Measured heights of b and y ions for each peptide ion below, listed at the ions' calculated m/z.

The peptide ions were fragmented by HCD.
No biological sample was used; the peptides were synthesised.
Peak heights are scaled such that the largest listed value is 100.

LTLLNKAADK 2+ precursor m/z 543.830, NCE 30
147.113 ... 25.9 [y1]
215.139 ... 53.1 [b2]
262.140 ... 14.8 [y2]
323.680 ... 2.1 [y6 2+]
328.223 ... 10.6 [b3]
333.177 ... 7.7 [y3]
380.222 ... 11.1 [y7 2+]
404.214 ... 17.6 [y4]
436.764 ... 87.4 [y8 2+]
487.287 ... 89.4 [y9 2+]
532.309 ... 14.5 [y5]
555.350 ... 2.2 [b5]
646.352 ... 58.9 [y6]
754.482 ... 5.9 [b7]
759.436 ... 76.7 [y7]
825.519 ... 3.2 [b8]
872.520 ... 100.0 [y8]
940.546 ... 13.6 [b9]
973.568 ... 26.0 [y9]

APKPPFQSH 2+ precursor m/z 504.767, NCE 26
156.077 ... 27.0 [y1]
169.097 ... 14.6 [b2]
243.109 ... 7.4 [y2]
297.192 ... 24.0 [b3]
356.674 ... 7.7 [y6 2+]
371.167 ... 0.9 [y3]
394.245 ... 3.2 [b4]
420.722 ... 23.5 [y7 2+]
469.248 ... 16.1 [y8 2+]
518.236 ... 1.5 [y4]
615.289 ... 9.9 [y5]
712.341 ... 100.0 [y6]
766.425 ... 3.9 [b7]
840.436 ... 13.0 [y7]
853.457 ... 8.6 [b8]

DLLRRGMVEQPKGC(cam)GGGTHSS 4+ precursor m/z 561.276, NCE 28
106.050 ... 100.0 [y1]
193.082 ... 55.5 [y2]
229.118 ... 15.7 [b2]
330.141 ... 10.9 [y3]
494.273 ... 18.0 [b13 3+]
599.822 ... 56.8 [b10 2+]
602.253 ... 16.6 [y7]
638.321 ... 49.0 [b18 3+]
684.007 ... 64.6 [b19 3+]
712.396 ... 46.8 [b12 2+]
740.906 ... 11.8 [b13 2+]
819.305 ... 11.8 [y9]